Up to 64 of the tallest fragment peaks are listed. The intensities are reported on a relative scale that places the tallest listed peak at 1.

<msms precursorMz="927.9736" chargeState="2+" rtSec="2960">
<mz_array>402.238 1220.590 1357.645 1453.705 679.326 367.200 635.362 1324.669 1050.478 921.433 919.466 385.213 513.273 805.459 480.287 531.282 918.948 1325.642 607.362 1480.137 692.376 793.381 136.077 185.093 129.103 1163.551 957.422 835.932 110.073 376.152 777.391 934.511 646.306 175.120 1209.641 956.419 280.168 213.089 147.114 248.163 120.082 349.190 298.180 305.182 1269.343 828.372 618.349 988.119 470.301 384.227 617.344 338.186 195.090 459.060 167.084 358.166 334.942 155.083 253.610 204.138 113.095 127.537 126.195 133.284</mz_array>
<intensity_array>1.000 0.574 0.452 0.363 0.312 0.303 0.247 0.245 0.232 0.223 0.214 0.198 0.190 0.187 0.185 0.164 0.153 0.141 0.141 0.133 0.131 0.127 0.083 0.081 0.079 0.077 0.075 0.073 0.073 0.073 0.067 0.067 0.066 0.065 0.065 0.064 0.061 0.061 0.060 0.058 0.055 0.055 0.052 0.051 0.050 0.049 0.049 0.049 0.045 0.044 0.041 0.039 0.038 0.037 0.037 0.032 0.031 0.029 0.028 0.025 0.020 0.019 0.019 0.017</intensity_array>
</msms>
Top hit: PSLSIHGIEGAFDEPGTK
Confidence in the match: almost certain, 99%
Competing matches: nothing close
Modifications: none
Elemental formula: C82H127N21O28
Calculated mass: 1853.9159 Da
Precursor error: +9.0 ppm
Backbone bonds with an ion: 15 of 17
Source protein: Beta-Ala-His dipeptidase (CNDP1, Q96KN2)
Location: 345-362
Protein's organism: Homo sapiens
Precursor neutral mass: 1853.933 Da
Order not fixed by the main ion series: P1-S2, G10-A11
Peaks accounted for: 110.073 H immonium, 120.082 F immonium, 129.103 y(1)-H2O, 147.114 y(1), 155.083 PG internal, 167.084 b(2)-H2O, 185.093 b(2), 195.090 HG internal, 248.163 y(2), 280.168 b(3)-H2O, 298.180 b(3), 305.182 y(3), 338.186 SIH internal, 367.200 b(4)-H2O, 384.227 y(4)-H2O, 385.213 b(4), 402.238 y(4), 480.287 b(5)-H2O, 513.273 y(5)-H2O, 531.282 y(5), 607.362 a(6), 617.344 b(6)-H2O, 635.362 b(6), 646.306 y(6), 679.326 y(13)^2+, 692.376 b(7), 793.381 y(7), 805.459 b(8), 835.932 y(16)^2+, 918.948 precursor-H2O^2+, 919.466 precursor-NH3^2+, 921.433 y(9), 934.511 b(9), 1050.478 y(10), 1163.551 y(11), 1209.641 b(12), 1220.590 y(12), 1324.669 b(13), 1357.645 y(13), 1453.705 b(14)

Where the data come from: This sample is of Homo sapiens origin. Fragmentation was done with HCD.